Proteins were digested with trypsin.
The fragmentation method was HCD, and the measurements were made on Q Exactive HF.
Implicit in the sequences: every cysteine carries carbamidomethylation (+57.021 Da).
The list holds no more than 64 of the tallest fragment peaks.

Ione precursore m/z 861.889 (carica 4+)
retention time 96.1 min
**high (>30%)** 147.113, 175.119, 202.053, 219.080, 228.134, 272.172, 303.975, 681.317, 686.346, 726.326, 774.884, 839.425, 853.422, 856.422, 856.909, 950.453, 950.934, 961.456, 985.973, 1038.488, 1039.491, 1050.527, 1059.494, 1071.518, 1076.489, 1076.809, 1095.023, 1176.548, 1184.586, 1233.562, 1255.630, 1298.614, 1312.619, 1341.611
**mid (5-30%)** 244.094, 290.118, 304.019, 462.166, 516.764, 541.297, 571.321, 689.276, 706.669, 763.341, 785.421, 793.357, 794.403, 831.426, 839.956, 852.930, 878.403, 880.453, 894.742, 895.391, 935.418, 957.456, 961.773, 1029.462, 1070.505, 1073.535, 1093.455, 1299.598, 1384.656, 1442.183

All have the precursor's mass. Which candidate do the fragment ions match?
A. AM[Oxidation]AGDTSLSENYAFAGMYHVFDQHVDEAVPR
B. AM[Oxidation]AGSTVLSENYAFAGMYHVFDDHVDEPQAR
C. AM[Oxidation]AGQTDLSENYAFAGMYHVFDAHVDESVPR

A = AM[Oxidation]AGDTSLSENYAFAGMYHVFDQHVDEAVPR.

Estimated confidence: 99%
What each peak is: 219.080: b2, 985.973: y17(2+), 1059.494: y18(2+), 1095.023: y19(2+), 950.453: y16(2+), 1341.611: y23(2+), 686.346: y6, 272.172: y2, 1233.562: y21(2+), 1312.619: y11, 856.422: y14(2+), 1176.548: y20(2+), 961.456: y25(3+), 1050.527: y9, 774.884: y13(2+), 175.119: y1, 785.421: y7, 516.764: y9-H2O(2+), 244.094: internal EN, 706.669: y18(3+), 290.118: b3, 571.321: y5, 462.166: b5, 894.742: y23(3+), 1093.455: b11, 763.341: b8